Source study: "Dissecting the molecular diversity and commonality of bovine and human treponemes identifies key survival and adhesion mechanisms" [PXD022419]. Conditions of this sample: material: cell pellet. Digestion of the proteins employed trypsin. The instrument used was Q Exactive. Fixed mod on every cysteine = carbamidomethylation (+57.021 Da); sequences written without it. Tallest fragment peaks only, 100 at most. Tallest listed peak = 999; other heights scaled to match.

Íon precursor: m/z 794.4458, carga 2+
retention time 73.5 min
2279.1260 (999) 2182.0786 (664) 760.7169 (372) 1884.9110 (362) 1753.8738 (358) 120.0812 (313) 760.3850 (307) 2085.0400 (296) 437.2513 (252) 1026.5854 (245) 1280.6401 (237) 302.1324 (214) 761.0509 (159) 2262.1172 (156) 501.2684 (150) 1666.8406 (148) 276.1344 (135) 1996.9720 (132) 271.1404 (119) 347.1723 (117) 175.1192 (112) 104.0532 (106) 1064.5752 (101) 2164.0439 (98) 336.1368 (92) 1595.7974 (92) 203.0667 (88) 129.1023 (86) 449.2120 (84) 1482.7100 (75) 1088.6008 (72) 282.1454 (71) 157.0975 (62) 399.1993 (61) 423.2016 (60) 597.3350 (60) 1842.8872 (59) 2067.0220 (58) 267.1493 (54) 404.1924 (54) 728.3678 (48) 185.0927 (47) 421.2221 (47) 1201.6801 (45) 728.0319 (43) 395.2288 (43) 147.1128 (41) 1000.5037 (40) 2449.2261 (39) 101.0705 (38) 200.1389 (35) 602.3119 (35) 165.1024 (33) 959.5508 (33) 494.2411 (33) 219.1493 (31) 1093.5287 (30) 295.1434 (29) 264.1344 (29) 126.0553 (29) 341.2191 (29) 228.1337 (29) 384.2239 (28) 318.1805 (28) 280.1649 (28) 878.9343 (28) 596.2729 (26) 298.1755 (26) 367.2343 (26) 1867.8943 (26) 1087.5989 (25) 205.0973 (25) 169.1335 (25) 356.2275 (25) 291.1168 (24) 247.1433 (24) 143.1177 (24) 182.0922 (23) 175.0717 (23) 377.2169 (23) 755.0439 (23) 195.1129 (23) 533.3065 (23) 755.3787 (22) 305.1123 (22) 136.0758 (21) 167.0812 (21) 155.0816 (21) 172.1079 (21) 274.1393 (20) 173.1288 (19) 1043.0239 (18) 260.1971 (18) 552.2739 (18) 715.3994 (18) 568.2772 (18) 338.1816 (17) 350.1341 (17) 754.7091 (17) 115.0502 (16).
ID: FGMLLPTLLTPEQK
Confidence: 90%
Alternatives: n/a
Modifications: none
Calculated mass: 1586.8742 Da
Mass error: +1.8 ppm
Share of listed intensity explained: 13%
Annotation: 101.0705 = Imm-Q; 104.0532 = Imm-M; 120.0812 = Imm-F; 129.1023 = y1-H2O+; 147.1128 = y1+; 205.0973 = b2+; 336.1368 = b3+; 501.2684 = y4+; 602.3119 = y5+; 715.3994 = y6+; 1026.5854 = y9+
Probably co-isolated: SDVFFQAVPPSIMSALSDTDRDKLDVYR (4+, m/z 793.90): 175.1192 = y1+; 203.0667 = b2+; 302.1324 = b3+; 338.1816 = y2+; 437.2513 = y3+; 552.2739 = y4+; 596.2729 = b5+; 1482.7100 = y12+; 1595.7974 = y13+; 1666.8406 = y14+; 1753.8738 = y15+; 1884.9110 = y16+; 2085.0400 = y18+; 2182.0786 = y19+; 2279.1260 = y20+; 2449.2261 = y22+